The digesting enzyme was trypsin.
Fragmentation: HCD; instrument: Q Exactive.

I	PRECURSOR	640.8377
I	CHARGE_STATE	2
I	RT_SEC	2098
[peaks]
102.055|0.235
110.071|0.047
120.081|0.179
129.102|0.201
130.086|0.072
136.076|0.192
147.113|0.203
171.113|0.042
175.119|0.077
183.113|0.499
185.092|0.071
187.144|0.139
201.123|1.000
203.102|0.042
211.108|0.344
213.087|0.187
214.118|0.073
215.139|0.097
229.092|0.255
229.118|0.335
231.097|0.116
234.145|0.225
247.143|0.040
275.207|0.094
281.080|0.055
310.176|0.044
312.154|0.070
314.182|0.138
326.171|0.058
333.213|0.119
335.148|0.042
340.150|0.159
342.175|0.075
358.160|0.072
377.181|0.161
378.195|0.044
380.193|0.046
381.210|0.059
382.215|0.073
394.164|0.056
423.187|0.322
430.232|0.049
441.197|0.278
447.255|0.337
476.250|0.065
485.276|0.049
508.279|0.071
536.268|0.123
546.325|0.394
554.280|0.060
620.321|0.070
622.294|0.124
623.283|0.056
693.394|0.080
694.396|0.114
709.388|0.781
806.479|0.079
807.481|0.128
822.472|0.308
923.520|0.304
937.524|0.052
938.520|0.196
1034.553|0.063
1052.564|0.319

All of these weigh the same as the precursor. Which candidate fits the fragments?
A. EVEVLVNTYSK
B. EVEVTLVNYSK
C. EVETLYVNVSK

The answer is C.

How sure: very strong
Peak identities:
147.113,y1
234.145,y2
333.213,y3
447.255,y4
546.325,y5
709.388,y6
822.472,y7
923.520,y8
1052.564,y9
229.118,b2
358.160,b3
129.102,y1-H2O
130.086,y1-NH3
430.232,y4-NH3
1034.553,y9-H2O
211.108,b2-H2O
340.150,b3-H2O
441.197,b4-H2O
554.280,b5-H2O
102.055,a1
201.123,a2
187.144,internal TL-CO
203.102,internal ET-CO
213.087,internal ET-H2O
214.118,internal VN
215.139,internal TL
231.097,internal ET
377.181,internal YVN
476.250,internal YVNV
136.076,imm Y